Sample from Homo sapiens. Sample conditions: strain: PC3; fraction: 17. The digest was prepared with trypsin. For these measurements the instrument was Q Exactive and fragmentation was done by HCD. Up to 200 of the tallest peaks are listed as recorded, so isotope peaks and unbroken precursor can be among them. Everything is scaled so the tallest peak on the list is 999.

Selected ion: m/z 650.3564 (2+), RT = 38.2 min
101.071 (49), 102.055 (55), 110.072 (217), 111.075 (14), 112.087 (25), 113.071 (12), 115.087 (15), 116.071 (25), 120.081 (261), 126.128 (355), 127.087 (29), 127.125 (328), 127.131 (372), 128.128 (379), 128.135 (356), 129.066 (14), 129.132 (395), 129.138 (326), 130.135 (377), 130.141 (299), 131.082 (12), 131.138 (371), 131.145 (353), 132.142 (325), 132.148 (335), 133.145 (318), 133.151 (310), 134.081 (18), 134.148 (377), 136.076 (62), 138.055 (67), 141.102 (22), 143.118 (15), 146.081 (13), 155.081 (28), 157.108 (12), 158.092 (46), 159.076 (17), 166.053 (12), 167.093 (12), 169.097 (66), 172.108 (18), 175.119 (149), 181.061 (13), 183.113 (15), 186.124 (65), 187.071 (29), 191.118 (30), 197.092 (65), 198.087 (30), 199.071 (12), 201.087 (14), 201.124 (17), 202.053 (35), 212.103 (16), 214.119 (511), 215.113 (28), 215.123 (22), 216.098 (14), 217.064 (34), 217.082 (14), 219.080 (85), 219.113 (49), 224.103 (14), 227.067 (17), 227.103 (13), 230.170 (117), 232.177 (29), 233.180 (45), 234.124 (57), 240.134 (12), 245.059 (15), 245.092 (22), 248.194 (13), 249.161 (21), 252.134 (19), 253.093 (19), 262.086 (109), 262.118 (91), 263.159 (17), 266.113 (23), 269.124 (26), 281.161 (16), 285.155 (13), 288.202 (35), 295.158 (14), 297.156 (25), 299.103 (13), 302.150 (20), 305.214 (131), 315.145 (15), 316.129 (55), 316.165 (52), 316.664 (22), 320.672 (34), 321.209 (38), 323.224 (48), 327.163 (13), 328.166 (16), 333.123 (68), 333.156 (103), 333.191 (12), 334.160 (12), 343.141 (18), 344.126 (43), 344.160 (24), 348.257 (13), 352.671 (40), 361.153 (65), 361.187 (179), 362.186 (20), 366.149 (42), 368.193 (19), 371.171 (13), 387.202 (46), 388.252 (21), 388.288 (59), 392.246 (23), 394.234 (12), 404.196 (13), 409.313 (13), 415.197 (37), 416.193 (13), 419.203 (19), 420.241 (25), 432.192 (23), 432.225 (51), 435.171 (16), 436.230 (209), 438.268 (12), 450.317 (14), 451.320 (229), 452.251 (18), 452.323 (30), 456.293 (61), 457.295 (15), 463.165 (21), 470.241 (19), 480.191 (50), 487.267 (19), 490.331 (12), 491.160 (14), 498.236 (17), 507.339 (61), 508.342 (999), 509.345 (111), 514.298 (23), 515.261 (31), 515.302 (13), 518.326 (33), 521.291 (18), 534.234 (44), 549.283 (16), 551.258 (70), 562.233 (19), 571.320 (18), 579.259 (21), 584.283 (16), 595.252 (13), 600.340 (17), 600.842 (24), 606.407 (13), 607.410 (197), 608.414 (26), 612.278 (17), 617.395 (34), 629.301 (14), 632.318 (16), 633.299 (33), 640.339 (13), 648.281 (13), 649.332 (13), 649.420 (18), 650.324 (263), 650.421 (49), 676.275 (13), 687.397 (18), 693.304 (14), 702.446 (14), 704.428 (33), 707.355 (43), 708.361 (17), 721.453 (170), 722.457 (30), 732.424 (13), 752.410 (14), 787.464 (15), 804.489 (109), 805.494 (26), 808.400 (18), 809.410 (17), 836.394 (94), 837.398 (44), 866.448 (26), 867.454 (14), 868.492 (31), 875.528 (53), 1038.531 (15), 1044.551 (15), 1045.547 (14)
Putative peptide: VNFAM(ox)NVGK(tmtpro), confident, 99%
Mods: oxidation on M5 and a TMTpro tag on K9 | Chemical formula: C51[13C]7H95N13[15N]2O16S | Calculated mass: 1298.6977 Da | Error: +0.4 ppm | From protein: Pyruvate kinase PKM (PKM, P14618) | Taxon: Homo sapiens | Observed mass: 1298.698 Da | Residues the ladder does not order: V1-N2
Fragment matches: 120.081 = F immonium | 126.128 = tag reporter | 127.125 = tag reporter | 127.131 = tag reporter | 128.128 = tag reporter | 128.135 = tag reporter | 129.132 = tag reporter | 129.138 = tag reporter | 130.135 = tag reporter | 130.141 = tag reporter | 131.138 = tag reporter | 131.145 = tag reporter | 132.142 = tag reporter | 132.148 = tag reporter | 133.145 = tag reporter | 133.151 = tag reporter | 134.148 = tag reporter | 186.124 = a2 | 191.118 = int(FA-CO) | 197.092 = b2-NH3 | 214.119 = b2 | 215.123 = b2 iso1 | 219.080 = int(AM(ox)) | 219.113 = int(FA) | 234.124 = int(NF-CO) | 262.086 = int(M(ox)N) | 262.118 = int(NF) | 305.214 = whole tag | 333.123 = int(AM(ox)N) | 333.156 = int(NFA) | 333.191 = a3 | 334.160 = int(NFA) iso1 | 344.160 = b3-NH3 | 361.153 = int(M(ox)NV) | 361.187 = b3 | 366.149 = int(FAM(ox)) | 415.197 = b4-NH3 | 432.192 = int(AM(ox)NV) | 432.225 = b4 | 451.320 = y1 | 452.323 = y1 iso1 | 480.191 = int(NFAM(ox)) | 490.331 = y2-H2O | 508.342 = y2 | 509.345 = y2 iso1 | 515.261 = b5-CH4SO | 562.233 = b5-NH3 | 579.259 = b5 | 607.410 = y3 | 608.414 = y3 iso1 | 629.301 = b6-CH4SO | 676.275 = b6-NH3 | 693.304 = b6 | 704.428 = y4-NH3 | 721.453 = y4 | 722.457 = y4 iso1 | 804.489 = y5-CH4SO | 805.494 = y5-CH4SO iso1 | 868.492 = y5 | 875.528 = y6-CH4SO